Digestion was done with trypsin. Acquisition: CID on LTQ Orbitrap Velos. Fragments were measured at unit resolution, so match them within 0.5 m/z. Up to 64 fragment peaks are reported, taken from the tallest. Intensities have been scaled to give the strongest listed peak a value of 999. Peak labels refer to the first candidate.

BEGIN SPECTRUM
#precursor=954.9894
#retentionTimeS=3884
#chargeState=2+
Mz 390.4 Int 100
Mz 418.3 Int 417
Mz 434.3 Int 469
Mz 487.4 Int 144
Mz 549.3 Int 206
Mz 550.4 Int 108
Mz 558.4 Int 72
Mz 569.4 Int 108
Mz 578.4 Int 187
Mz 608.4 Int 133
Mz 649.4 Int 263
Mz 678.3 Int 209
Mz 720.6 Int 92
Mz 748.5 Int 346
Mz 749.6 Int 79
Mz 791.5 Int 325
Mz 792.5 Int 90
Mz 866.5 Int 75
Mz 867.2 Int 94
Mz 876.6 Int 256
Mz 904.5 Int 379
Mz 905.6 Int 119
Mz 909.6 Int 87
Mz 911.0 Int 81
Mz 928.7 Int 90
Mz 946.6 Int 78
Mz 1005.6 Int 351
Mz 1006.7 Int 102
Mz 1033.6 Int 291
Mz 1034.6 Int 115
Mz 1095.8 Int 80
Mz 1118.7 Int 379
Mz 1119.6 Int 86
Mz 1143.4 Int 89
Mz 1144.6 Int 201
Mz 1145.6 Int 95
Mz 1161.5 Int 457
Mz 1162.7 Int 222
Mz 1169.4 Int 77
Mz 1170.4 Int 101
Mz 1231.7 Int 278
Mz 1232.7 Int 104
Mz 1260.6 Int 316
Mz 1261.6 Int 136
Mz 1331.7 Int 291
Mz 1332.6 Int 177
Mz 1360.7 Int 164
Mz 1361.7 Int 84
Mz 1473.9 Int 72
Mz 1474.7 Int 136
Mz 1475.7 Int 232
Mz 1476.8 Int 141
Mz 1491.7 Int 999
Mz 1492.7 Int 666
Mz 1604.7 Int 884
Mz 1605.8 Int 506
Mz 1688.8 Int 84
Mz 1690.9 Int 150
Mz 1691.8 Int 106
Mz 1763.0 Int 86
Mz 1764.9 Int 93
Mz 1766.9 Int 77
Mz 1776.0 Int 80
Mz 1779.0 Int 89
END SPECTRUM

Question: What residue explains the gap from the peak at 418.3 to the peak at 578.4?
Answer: Gap of 160.1 observed, consistent with residue mass 160.0 for cysteine (C) with carbamidomethylation.

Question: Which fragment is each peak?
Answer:
434.3: y3
549.3: y4
678.3: y5
791.5: y6
904.5: y7
1033.6: y8
1161.5: y9
1260.6: y10
1331.7: y11
1491.7: y12
418.3: b1
578.4: b2
649.4: b3
748.5: b4
876.6: b5
1005.6: b6
1118.7: b7
1231.7: b8
1360.7: b9
1475.7: b10
1144.6: y9-NH3
1473.9: y12-H2O
1474.7: y12-NH3
390.4: a1
749.6: b4 isotope
792.5: y6 isotope
905.6: y7 isotope
1006.7: b6 isotope
1034.6: y8 isotope
1119.6: b7 isotope
1145.6: y9-NH3 isotope
1162.7: y9 isotope
1232.7: b8 isotope
1261.6: y10 isotope
1332.6: y11 isotope
1361.7: b9 isotope
1476.8: b10 isotope
1492.7: y12 isotope

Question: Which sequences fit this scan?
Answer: [iTRAQ8plex]-IC[Carbamidomethyl]AVQEIIEDC[Carbamidomethyl]VR (prob. 0.99)

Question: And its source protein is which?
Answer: BAG family molecular chaperone regulator 5 (Bag5, Q5QJC9, Rattus norvegicus), residues 156 to 168.